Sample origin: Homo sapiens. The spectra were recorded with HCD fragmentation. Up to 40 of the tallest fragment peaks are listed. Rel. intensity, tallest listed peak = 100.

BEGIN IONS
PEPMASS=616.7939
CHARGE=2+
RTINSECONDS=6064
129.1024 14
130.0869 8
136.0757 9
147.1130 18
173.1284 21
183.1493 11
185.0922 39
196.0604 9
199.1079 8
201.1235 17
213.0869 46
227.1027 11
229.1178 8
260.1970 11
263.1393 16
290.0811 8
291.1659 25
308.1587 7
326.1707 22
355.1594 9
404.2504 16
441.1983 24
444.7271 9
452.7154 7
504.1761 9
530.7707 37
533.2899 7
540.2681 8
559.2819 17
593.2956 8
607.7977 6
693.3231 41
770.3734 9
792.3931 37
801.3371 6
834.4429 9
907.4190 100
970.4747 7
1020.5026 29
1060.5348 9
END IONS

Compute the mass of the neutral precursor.
The m/z less the proton mass (1.00728), all multiplied by 2, is 1231.573 Da.

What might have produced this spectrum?
  DPIDVC[+57.0215]EIGSK: 99%

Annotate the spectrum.
147.1130 -> y1, 291.1659 -> y3, 404.2504 -> y4, 533.2899 -> y5, 693.3231 -> y6, 792.3931 -> y7, 907.4190 -> y8, 1020.5026 -> y9, 559.2819 -> y10²⁺, 213.0869 -> b2, 326.1707 -> b3, 441.1983 -> b4, 540.2681 -> b5, 129.1024 -> y1-H2O, 130.0869 -> y1-NH3, 308.1587 -> b3-H2O, 185.0922 -> a2, 201.1235 -> internal-ID-CO, 229.1178 -> internal-ID, 290.0811 -> internal-C[+57.0215]E, 504.1761 -> internal-DVC[+57.0215]E

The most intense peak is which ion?
That's y8 at m/z 907.4190, in other words the last 8 residues (DVCEIGSK), charge 1+.